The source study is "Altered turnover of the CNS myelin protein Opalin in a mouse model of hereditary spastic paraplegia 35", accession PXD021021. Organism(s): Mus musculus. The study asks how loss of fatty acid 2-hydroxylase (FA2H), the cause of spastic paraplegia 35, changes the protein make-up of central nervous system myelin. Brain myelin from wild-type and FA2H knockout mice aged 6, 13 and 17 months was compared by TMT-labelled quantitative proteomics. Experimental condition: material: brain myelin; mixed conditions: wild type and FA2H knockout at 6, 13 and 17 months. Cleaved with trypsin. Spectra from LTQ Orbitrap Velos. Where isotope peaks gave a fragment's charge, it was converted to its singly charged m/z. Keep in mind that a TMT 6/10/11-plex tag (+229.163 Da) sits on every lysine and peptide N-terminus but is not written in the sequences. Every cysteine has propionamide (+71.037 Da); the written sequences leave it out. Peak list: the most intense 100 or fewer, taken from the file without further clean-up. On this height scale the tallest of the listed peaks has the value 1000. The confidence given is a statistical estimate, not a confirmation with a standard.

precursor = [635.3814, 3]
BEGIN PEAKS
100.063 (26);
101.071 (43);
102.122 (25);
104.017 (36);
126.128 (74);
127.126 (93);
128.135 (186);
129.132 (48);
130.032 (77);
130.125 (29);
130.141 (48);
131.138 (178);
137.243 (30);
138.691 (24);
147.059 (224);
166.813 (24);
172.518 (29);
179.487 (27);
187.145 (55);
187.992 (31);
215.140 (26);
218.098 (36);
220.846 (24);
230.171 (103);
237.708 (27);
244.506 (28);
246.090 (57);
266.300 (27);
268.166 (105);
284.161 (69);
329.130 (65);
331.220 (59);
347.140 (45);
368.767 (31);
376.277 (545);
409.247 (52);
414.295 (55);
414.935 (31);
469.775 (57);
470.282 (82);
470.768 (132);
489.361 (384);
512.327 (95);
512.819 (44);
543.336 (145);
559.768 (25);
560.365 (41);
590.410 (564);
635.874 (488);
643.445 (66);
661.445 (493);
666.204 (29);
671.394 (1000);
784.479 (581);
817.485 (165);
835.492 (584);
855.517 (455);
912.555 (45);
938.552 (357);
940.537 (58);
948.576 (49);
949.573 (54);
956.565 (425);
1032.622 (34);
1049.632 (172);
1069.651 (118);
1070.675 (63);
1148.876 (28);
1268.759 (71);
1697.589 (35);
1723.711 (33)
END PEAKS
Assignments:
- 376.277: y1
- 489.361: y2
- 590.410: y3
- 661.445: y4
- 835.492: y5
- 948.576: y6
- 1049.632: y7
- 414.295: b2
- 543.336: b3
- 671.394: b4
- 784.479: b5
- 855.517: b6
- 956.565: b7
- 1069.651: b8
- 817.485: y5-H2O
- 409.247: y5-H2O^2
- 938.552: b7-H2O
- 187.145: internal-TL-CO
- 215.140: internal-TL
- 218.098: internal-CA-CO
- 246.090: internal-CA
- 329.130: internal-CAT-H2O
- 347.140: internal-CAT
- 101.071: imm. Q
- 230.171: intact tag
- 126.128: reporter ion
- 127.126: reporter ion
- 128.135: reporter ion
- 129.132: reporter ion
- 130.141: reporter ion
- 131.138: reporter ion
- 949.573: y6 M+1
Peptide: LAEQIATLCATLK, almost certain
Chemical formula: C79[13C]8H152N18[15N]2O24S
Monoisotopic mass: 1903.1218 Da
Precursor mass error: +0.3 ppm
Intensity explained: 75%
Bonds covered: 11 of 12
Protein: Syntaxin-binding protein 1 (Stxbp1, O08599)
Organism: Mus musculus
Measured neutral mass: 1903.122 Da
Order not shown by the fragments: L1-A2